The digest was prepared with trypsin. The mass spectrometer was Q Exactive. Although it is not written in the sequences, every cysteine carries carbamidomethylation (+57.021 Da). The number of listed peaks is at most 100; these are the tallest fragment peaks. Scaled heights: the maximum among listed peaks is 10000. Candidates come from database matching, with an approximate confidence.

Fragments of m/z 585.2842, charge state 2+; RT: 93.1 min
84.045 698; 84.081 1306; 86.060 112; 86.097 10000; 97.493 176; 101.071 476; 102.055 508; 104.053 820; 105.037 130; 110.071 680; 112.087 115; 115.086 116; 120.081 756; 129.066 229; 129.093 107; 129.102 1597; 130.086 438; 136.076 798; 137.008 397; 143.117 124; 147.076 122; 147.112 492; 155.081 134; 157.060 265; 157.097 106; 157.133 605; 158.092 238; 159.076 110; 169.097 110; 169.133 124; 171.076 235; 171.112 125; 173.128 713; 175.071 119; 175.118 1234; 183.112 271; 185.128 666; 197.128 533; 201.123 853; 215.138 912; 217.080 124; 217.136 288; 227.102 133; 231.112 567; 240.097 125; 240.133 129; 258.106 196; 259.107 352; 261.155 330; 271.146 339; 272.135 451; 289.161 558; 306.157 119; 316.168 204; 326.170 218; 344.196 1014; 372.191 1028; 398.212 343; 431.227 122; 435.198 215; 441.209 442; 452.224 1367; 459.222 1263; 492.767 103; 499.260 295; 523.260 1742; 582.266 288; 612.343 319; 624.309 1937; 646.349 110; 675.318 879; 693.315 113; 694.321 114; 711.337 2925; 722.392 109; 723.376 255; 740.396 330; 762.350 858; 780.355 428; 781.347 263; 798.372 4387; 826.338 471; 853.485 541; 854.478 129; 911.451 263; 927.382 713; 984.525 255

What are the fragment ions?
175.118 -> y_1 +R, 289.161 -> y_2 +N, 452.224 -> y_3 +Y, 523.260 -> y_4 +A, 624.309 -> y_5 +T, 711.337 -> y_6 +S, 798.372 -> y_7 +S, 911.451 -> y_8 +I, 259.107 -> b_2 +(pyro)-QF, 372.191 -> b_3 +I, 459.222 -> b_4 +S, 158.092 -> y_1-NH3, 272.135 -> y_2-NH3, 435.198 -> y_3-NH3, 780.355 -> y_7-H2O, 781.347 -> y_7-NH3, 441.209 -> b_4-H2O, 84.045 -> a_1, 231.112 -> a_2, 344.196 -> a_3, 431.227 -> a_4, 147.076 -> int. SS-CO, 157.060 -> int. SS-H2O, 173.128 -> int. IS-CO, 175.071 -> int. SS, 183.112 -> int. IS-H2O, 201.123 -> int. IS, 86.097 -> immonium L/I, 101.071 -> immonium Q, 112.087 -> immonium R-NH3, 120.081 -> immonium F, 136.076 -> immonium Y

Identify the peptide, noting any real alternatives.
(pyro)-QFISSTAYNR
ID confidence: very strong, 99%

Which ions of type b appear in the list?
b2, b3 and b4.

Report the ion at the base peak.
Identity of m/z 86.097: immonium L/I - the immonium ion of leucine or isoleucine.

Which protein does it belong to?
Fibrinogen alpha chain (EGK_16176, G7MS63, Macaca mulatta), residues 562 to 571 (other genes whose proteins hold it: 2).